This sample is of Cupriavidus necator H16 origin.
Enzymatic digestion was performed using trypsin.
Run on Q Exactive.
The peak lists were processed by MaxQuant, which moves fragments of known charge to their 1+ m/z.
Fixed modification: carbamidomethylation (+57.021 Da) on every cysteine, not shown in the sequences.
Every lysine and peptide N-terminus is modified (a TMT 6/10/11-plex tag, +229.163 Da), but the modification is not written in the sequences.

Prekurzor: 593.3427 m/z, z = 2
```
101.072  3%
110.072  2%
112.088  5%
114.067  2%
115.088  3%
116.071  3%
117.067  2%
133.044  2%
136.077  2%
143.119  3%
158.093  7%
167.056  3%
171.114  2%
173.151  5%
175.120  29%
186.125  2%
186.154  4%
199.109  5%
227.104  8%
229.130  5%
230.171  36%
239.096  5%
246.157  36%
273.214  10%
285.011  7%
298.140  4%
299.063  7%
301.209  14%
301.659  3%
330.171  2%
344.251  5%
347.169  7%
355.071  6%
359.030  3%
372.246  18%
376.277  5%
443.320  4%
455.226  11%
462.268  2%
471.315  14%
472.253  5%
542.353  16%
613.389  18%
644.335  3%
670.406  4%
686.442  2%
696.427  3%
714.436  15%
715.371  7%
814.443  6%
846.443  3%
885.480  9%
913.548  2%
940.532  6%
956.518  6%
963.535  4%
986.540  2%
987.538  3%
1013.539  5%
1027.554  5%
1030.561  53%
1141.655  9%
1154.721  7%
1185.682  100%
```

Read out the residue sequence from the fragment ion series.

In neutral form, the 2+ precursor at m/z 593.3427 has a mass of 1184.671 Da.

y ions read from the C-terminal end; the starting point is water plus a proton (19.018):
y1 175.120: +156.102 = R
y2 246.157: +71.037 = A
y4 472.253: +226.096 = possibly E + P (order not shown)
y6 644.335: +172.082 = possibly A + T (order not shown)
y7 715.371: +71.036 = A
y8 814.443: +99.072 = V
y9 885.480: +71.037 = A
Subtracting the last y ion from MH+: 300.20 = A with the terminal +229.16

With a proton (1.007) as the starting point, the b ladder from the N-terminus reads:
b1 301.209: +300.202 = A with the terminal +229.16
b2 372.246: +71.037 = A
b3 471.315: +99.069 = V
b4 542.353: +71.038 = A
b5 613.389: +71.036 = A
b6 714.436: +101.047 = T
b8 940.532: +226.096 = possibly E + P (order not shown)
Whole peptide (MH+, less water) minus the last b ion: 227.14 = possibly A + R, or L/I + N, or Q + V (order not shown)

Together the steps give AAVAAT[226.096]AR, with each open stretch written as its mass.

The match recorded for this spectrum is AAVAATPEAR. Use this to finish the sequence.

PE weighs 226.095, for the gap of 226.096.
The peptide's calculated mass is 1184.672 Da.

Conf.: near certain
Peak assignments:
mz,ion
112.09,imm(R-NH3)
143.12,int AV-CO
158.09,y1-NH3
171.11,int AV
175.12,y1
199.11,int TP
227.10,int PE
229.13,y2-NH3
230.17,intact tag
246.16,y2
273.21,a1
298.14,int PEA
301.21,b1
344.25,a2
372.25,b2
443.32,a3
455.23,y4-NH3
471.32,b3
472.25,y4
542.35,b4
613.39,b5
644.34,y6
686.44,a6
696.43,b6-H2O
714.44,b6
715.37,y7
814.44,y8
885.48,y9
940.53,b8
1185.68,precursor